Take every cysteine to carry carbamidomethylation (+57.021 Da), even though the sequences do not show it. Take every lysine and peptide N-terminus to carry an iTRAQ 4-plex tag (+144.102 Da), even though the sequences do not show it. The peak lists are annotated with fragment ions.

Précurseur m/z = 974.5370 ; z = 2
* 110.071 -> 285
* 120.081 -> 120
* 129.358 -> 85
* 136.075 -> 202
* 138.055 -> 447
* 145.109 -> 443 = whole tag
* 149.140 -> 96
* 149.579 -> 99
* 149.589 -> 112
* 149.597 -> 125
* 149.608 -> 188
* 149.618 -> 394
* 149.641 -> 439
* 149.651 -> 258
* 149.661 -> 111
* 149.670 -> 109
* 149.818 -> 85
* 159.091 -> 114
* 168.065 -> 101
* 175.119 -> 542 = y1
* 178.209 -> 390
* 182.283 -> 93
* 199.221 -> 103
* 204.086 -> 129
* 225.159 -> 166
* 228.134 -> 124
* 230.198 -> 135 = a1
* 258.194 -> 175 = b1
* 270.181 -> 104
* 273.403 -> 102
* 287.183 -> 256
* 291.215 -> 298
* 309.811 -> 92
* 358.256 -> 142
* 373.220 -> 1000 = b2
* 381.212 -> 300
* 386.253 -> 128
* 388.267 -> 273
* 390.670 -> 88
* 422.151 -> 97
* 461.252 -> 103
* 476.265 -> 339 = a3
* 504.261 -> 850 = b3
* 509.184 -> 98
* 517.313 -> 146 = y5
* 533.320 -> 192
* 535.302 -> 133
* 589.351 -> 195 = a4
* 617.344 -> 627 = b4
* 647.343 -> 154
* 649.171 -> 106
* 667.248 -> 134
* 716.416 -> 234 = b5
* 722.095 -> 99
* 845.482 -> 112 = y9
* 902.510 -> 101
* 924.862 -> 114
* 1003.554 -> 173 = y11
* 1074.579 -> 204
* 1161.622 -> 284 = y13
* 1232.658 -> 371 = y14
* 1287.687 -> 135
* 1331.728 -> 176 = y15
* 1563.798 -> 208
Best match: LDMLVASAGTGGTITGIAR
Conf.: confident
Alternative assignments: nothing close
Calculated monoisotopic mass: 1947.0581 Da | Intensity explained: 42% | Backbone bonds with an ion: 10 of 18 | Protein match: Cystathionine beta-synthase (Cbs, Q91WT9) | Order not shown by the fragments: S7-A8, G9-T10, G11-I14, T15-A18

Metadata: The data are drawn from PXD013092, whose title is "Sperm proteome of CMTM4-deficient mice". This one is from Mus musculus. Conditions of this sample: material: sperm; itraq mix: Cmtm4 knockout and wild type. Enzyme used for proteolysis: trypsin. Instrument = Q Exactive.